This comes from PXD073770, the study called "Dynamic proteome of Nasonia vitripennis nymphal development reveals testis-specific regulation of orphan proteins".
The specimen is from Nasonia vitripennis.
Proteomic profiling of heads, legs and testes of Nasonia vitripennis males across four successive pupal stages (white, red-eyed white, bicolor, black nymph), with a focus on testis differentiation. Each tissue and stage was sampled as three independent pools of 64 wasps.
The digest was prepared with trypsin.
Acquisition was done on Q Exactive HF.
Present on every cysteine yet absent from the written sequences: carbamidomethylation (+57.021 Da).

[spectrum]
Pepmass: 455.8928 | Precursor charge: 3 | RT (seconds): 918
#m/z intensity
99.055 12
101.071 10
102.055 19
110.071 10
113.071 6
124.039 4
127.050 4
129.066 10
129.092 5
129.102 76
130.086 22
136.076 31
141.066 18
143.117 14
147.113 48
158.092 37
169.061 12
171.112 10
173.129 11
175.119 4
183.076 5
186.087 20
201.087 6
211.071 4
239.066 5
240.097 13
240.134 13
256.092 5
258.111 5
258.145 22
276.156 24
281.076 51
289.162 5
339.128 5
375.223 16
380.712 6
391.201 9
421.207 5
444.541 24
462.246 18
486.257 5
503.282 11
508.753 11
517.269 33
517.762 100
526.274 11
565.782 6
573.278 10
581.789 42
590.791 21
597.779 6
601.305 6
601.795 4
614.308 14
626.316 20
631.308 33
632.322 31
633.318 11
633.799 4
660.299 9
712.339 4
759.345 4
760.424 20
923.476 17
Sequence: NAEQYKEQVEK
Match confidence: almost certain, 99%
Modifications: none | Calculated monoisotopic mass: 1364.6572 Da | Mass error: -0.5 ppm | Explained intensity: 68% | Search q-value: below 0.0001 | Residues the ladder does not order: none
Peak labels: 101.07 immonium Q | 102.06 immonium E | 129.10 y1-H2O | 130.09 y1-NH3 | 136.08 immonium Y | 147.11 y1 | 158.09 a2 | 169.06 b2-NH3 | 183.08 internal AE-H2O | 186.09 b2 | 201.09 internal AE | 240.10 internal EQ-H2O | 258.11 internal EQ | 258.15 y2-H2O | 276.16 y2 | 375.22 y3 | 380.71 y6++ | 421.21 internal YKE | 462.25 y7++ | 486.26 y4-NH3 | 503.28 y4 | 517.27 y8-H2O++ | 517.76 y8-NH3++ | 526.27 y8++ | 581.79 y9-H2O++ | 590.79 y9++ | 614.31 y5-H2O | 626.32 y10++ | 632.32 y5 | 760.42 y6 | 923.48 y7